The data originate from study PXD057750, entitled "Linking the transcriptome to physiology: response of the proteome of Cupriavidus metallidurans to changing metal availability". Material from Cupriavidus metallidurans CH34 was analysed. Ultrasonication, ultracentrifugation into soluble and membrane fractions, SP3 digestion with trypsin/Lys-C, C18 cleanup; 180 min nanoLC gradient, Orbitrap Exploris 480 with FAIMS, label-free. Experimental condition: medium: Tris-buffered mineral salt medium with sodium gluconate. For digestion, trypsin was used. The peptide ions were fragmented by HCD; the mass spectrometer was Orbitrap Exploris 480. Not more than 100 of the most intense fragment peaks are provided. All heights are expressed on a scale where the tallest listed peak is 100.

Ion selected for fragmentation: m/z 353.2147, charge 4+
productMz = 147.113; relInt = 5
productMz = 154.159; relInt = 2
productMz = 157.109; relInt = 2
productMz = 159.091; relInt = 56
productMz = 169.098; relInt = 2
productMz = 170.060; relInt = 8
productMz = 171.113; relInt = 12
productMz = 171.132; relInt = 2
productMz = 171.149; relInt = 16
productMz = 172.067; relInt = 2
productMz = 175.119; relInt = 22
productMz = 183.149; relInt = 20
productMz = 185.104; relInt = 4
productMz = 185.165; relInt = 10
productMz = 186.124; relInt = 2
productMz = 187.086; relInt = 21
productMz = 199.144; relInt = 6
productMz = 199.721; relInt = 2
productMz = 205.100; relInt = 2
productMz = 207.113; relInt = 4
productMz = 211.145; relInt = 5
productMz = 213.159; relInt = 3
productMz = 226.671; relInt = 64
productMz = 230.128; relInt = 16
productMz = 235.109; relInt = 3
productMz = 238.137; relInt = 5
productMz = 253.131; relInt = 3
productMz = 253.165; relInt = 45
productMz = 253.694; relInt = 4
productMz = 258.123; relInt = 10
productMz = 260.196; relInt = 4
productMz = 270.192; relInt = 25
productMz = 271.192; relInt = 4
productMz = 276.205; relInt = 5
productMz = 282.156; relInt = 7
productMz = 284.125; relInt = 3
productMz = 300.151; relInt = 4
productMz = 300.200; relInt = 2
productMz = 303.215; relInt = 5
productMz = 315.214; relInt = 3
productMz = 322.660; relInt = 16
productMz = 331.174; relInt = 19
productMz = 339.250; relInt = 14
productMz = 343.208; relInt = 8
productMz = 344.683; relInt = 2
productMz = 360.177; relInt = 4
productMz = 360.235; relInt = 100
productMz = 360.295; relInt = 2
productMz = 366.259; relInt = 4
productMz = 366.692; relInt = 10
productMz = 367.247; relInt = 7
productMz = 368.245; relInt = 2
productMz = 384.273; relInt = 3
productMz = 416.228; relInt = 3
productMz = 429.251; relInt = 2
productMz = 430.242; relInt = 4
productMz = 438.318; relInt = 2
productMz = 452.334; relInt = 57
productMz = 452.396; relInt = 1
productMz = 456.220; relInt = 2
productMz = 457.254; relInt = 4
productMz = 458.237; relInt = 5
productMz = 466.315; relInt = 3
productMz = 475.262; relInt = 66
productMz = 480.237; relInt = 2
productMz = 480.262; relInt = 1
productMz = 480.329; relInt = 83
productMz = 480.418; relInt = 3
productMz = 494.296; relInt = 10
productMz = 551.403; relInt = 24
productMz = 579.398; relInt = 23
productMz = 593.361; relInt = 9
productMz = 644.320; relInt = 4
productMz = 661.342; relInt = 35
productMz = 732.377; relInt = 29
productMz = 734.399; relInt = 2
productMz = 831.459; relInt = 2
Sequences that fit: {"LRPIVVAWNK[+58.0055]R": "moderate"}
Assigned peaks:
  175.12 y1
  475.26 y3
  238.14 y3^2+
  159.09 y3^3+
  661.34 y4
  331.17 y4^2+
  732.38 y5
  366.69 y5^2+
  416.23 y6^2+
  270.19 b2
  367.25 b3
  480.33 b4
  579.40 b5
  157.11 y1-H2O
  343.21 y2-H2O
  458.24 y3-NH3
  644.32 y4-NH3
  322.66 y4-NH3^2+
  457.25 y7-NH3^2+
  253.17 b2-NH3
  339.25 a3
  452.33 a4
  551.40 a5
  171.11 internal VA
  171.15 internal VV-CO
  183.15 internal PI-CO
  185.17 internal IV-CO
  199.14 internal VV
  211.15 internal PI
  213.16 internal IV
  230.13 internal AW-CO
  258.12 internal AW
  466.32 internal RPIV